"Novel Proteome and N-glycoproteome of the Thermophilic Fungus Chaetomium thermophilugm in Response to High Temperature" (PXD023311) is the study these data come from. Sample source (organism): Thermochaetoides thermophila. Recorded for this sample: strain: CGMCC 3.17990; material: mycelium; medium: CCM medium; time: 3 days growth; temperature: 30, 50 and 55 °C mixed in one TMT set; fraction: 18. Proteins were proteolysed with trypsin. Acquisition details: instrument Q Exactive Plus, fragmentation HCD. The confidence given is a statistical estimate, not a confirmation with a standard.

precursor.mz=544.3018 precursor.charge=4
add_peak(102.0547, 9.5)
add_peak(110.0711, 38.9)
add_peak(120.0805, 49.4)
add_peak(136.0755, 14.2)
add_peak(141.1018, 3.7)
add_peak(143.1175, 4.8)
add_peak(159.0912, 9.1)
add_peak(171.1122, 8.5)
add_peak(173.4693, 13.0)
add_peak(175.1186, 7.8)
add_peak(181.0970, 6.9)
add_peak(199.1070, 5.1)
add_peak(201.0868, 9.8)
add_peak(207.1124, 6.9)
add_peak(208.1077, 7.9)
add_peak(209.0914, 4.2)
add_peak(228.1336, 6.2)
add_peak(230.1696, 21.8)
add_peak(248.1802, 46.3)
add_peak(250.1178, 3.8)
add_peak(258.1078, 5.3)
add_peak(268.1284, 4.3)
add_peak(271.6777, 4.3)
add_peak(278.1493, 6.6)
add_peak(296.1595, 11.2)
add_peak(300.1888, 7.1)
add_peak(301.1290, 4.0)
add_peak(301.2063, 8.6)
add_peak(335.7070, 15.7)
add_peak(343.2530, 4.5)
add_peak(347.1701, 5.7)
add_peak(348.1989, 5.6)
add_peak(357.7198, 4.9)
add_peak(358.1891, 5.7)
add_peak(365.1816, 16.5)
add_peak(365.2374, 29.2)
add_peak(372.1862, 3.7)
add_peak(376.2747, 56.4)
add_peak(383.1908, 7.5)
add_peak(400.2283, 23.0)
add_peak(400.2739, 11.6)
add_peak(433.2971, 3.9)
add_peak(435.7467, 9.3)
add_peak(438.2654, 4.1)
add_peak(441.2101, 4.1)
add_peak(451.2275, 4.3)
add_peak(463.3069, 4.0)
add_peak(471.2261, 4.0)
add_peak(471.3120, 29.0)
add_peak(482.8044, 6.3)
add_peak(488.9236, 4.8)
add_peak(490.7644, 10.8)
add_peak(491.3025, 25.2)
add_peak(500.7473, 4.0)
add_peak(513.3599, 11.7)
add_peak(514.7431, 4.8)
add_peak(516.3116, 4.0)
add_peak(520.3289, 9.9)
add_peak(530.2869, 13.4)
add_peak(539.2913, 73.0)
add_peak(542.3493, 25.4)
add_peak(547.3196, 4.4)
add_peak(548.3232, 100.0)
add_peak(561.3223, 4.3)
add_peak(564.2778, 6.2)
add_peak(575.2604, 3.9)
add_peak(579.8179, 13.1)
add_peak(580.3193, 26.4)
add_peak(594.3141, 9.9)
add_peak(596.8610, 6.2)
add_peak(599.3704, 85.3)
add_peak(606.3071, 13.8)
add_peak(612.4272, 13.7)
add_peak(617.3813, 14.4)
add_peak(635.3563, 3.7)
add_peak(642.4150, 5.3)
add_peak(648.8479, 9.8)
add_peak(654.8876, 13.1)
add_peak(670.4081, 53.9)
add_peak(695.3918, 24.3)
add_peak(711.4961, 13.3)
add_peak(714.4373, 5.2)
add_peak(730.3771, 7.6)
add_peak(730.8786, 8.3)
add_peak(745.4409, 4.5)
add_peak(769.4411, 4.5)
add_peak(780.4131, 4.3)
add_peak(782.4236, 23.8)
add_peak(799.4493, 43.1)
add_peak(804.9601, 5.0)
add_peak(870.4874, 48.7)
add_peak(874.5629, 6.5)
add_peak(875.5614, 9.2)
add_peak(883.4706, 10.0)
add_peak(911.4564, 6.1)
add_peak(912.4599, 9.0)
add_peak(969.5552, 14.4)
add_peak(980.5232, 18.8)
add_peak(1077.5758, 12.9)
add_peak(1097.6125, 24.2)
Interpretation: (+229.16)-AVAAGAEAVQPPTSFGDK(+229.16) (99%)
Formula: C91[13C]8H158N22[15N]2O30
Mass error: -0.2 ppm
Matched intensity: 60%
Cleavages seen: 17 of 17
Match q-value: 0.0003
Source protein: 4-hydroxyphenylpyruvate dioxygenase (CTHT_0002700, G0RZE7)
Location: 130-147
Taxon: Chaetomium thermophilum
Precursor neutral mass: 2173.178 Da
Order taken from the database: none
Peak identities: imm(E) at 102.0547, imm(F) at 120.0805, int. VA-CO at 143.1175, int. VA at 171.1122, int. PT-H2O at 181.0970, int. PT at 199.1070, int. AE at 201.0868, int. VQ at 228.1336, whole tag at 230.1696, int. GAE at 258.1078, int. PPT-H2O at 278.1493, int. PPT at 296.1595, b1 at 301.2063, y4++ at 348.1989, y1 at 376.2747, int. PPTS at 383.1908, b2 at 400.2739, b3 at 471.3120, y7++ at 490.7644, y2 at 491.3025, y8-H2O++ at 530.2869, y8++ at 539.2913, b4 at 542.3493, y3 at 548.3232, y9-H2O++ at 594.3141, b5 at 599.3704, a6 at 642.4150, b6 at 670.4081, y4 at 695.3918, y5 at 782.4236, b7 at 799.4493, b8 at 870.4874, y6 at 883.4706, b9 at 969.5552, y7 at 980.5232, y8 at 1077.5758, b10 at 1097.6125